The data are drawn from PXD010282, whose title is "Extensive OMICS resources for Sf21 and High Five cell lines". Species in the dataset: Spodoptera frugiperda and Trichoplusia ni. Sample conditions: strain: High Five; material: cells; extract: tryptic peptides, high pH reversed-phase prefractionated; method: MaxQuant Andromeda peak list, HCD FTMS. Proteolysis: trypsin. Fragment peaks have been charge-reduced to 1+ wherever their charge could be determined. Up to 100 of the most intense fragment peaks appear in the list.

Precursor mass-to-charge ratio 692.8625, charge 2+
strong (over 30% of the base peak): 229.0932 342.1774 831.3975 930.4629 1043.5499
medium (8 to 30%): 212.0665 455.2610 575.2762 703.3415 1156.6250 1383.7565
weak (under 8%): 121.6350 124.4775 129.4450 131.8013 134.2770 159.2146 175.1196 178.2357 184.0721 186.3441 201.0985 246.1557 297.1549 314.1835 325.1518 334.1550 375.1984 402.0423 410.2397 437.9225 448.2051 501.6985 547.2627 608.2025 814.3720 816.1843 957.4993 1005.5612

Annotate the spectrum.
y1 175.1196; y2 246.1557; y3 375.1984; y5 575.2762; y6 703.3415; y7 831.3975; y8 930.4629; y9 1043.5499; y10 1156.6250; b2 229.0932; b3 342.1774; b4 455.2610; y7-NH3 814.3720; b2-NH3 212.0665; b3-NH3 325.1518; a2 201.0985; a3 314.1835

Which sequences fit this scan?
NNLLVQQAEEAR
Confidence: 99%
Lower-ranked matches: nothing close

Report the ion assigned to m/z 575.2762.
m/z 575.2762 is labelled y5, which refers to the last 5 residues (AEEAR), charge 1+.

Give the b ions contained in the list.
b2, b3 and b4.